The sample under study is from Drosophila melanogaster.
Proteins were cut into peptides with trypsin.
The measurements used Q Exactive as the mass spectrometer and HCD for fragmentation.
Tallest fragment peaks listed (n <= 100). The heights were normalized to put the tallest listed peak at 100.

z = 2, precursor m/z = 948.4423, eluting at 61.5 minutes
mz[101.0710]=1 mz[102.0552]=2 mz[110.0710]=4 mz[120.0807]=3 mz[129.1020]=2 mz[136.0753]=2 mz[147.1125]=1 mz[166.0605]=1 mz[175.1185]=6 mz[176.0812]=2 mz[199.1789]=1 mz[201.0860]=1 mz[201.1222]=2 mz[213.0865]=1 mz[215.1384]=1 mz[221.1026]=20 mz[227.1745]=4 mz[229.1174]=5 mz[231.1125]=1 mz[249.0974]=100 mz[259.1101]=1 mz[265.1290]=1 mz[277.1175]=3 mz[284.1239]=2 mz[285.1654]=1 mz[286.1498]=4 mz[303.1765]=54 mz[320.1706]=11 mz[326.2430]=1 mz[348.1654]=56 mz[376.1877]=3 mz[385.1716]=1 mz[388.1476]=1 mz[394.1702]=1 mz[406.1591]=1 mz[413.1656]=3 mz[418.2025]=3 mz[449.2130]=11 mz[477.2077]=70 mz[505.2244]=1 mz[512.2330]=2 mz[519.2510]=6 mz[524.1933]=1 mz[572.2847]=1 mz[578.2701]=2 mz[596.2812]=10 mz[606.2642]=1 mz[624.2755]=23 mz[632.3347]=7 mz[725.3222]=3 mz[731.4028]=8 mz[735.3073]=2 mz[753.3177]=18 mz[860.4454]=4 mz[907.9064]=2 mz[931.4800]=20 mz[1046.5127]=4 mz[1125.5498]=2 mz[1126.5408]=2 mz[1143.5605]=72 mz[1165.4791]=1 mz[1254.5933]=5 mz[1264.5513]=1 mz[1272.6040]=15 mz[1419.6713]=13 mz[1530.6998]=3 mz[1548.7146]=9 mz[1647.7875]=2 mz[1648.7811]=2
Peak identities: 101.0710 = immonium Q | 102.0552 = immonium E | 110.0710 = immonium H | 120.0807 = immonium F | 175.1185 = y1 | 201.0860 = int(AE) | 201.1222 = int(VE-CO) | 213.0865 = int(PD) | 215.1384 = int(LT) | 221.1026 = a2 | 229.1174 = int(VE) | 249.0974 = b2 | 277.1175 = int(EF) | 284.1239 = int(PDA) | 285.1654 = y2-H2O | 286.1498 = y2-NH3 | 303.1765 = y2 | 320.1706 = a3 | 348.1654 = b3 | 376.1877 = int(VEF) | 388.1476 = int(EFE-H2O) | 406.1591 = int(EFE) | 413.1656 = int(EPDA) | 418.2025 = y3 | 449.2130 = a4 | 477.2077 = b4 | 505.2244 = int(VEFE) | 512.2330 = int(PDAEV) | 519.2510 = y4 | 572.2847 = y10^2+ | 596.2812 = a5 | 606.2642 = b5-H2O | 624.2755 = b5 | 632.3347 = y5 | 725.3222 = a6 | 731.4028 = y6 | 735.3073 = b6-H2O | 753.3177 = b6 | 860.4454 = y7 | 931.4800 = y8 | 1046.5127 = y9 | 1125.5498 = y10-H2O | 1126.5408 = y10-NH3 | 1143.5605 = y10 | 1165.4791 = b10 | 1254.5933 = y11-H2O | 1264.5513 = b11 | 1272.6040 = y11 | 1419.6713 = y12 | 1530.6998 = y13-H2O | 1548.7146 = y13 | 1647.7875 = y14 | 1648.7811 = y14 iso1
Best candidate: [-17.0265]-QHVEFEPDAEVLTDQR (confidence 99%)
Mods: cyclisation to pyroglutamate on the N-terminus; Formula: C82H122N22O30; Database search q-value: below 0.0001; Protein match: Aluminum tubes, isoform G (alt, Q960Y8); Residues: 111-126; Taxon: Drosophila melanogaster; Precursor neutral mass: 1894.870 Da